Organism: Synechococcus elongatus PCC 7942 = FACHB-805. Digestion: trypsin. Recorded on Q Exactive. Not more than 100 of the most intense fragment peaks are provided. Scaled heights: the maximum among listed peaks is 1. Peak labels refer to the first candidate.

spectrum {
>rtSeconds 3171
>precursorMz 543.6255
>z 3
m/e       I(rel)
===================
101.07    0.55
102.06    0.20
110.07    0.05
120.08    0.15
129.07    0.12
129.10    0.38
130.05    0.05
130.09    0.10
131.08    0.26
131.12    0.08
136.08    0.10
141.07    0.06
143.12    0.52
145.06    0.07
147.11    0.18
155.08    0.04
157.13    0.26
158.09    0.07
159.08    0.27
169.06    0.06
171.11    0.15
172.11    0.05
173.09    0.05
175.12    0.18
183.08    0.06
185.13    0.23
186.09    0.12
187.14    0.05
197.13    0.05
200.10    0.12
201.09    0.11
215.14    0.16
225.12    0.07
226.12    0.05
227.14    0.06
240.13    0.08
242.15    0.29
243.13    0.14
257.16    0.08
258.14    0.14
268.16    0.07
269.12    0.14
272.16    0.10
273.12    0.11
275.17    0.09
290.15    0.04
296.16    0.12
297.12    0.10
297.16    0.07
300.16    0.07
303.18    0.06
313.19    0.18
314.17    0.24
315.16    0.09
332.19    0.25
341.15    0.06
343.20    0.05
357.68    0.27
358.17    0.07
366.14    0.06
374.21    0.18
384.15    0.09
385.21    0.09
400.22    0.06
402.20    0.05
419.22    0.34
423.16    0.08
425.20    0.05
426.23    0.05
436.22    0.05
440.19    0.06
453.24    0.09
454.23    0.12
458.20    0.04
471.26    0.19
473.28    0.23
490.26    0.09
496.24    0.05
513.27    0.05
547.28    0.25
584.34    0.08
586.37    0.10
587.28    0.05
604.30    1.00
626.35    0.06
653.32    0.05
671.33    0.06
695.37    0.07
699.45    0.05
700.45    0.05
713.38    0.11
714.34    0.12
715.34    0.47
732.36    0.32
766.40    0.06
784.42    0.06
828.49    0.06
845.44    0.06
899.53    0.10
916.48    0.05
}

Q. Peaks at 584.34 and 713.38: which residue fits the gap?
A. A residue mass of 129.04, that of glutamate (E), matches the observed gap of 129.04.

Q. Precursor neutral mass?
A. 1627.855 Da = 3 × (m/z − 1.00728).

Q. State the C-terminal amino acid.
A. Lysine (K).

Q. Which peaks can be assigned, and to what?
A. {"imm(Q)": 101.07, "imm(E)": 102.06, "int GA": 129.07, "y1-H2O": 129.10, "y1-NH3": 130.09, "a2": 131.08, "b2-H2O": 141.07, "int SG": 145.06, "y1": 147.11, "int AL-CO": 157.13, "int QG-CO": 158.09, "b2": 159.08, "int QA-CO": 172.11, "int EA-CO": 173.09, "int EA-H2O": 183.08, "int AL": 185.13, "int QG": 186.09, "int QA": 200.10, "int EA": 201.09, "int LE-CO": 215.14, "int LE-H2O": 225.12, "int LQ": 242.15, "int LE": 243.13, "y2-H2O": 257.16, "y2-NH3": 258.14, "b3": 272.16, "int SGQ": 273.12, "y2": 275.17, "int ALE-H2O": 296.16, "int ALQ": 313.19, "int ALE": 314.17, "y3-NH3": 315.16, "y3": 332.19, "y8-H2O 2+": 357.68, "y8-NH3 2+": 358.17, "int ALEA": 385.21, "b4": 400.22, "y4-NH3": 402.20, "y4": 419.22, "b5-H2O": 453.24, "b5-NH3": 454.23, "b5": 471.26, "y5": 490.26, "y6": 547.28, "b6": 584.34, "y7-NH3": 587.28, "y7": 604.30, "b7-H2O": 695.37, "b7": 713.38, "y8-H2O": 714.34, "y8-NH3": 715.34, "y8": 732.36, "b8-H2O": 766.40, "b8": 784.42, "y9": 845.44, "y10": 916.48}

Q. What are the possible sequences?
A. SALQALEAIQGGASGQK - very strong, 99%

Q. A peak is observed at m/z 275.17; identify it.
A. The peak at m/z 275.17 belongs to y2, i.e. the last 2 residues (QK), charge 1+.

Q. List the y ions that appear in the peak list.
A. y1, y2, y3, y4, y5, y6, y7, y8, y9 and y10.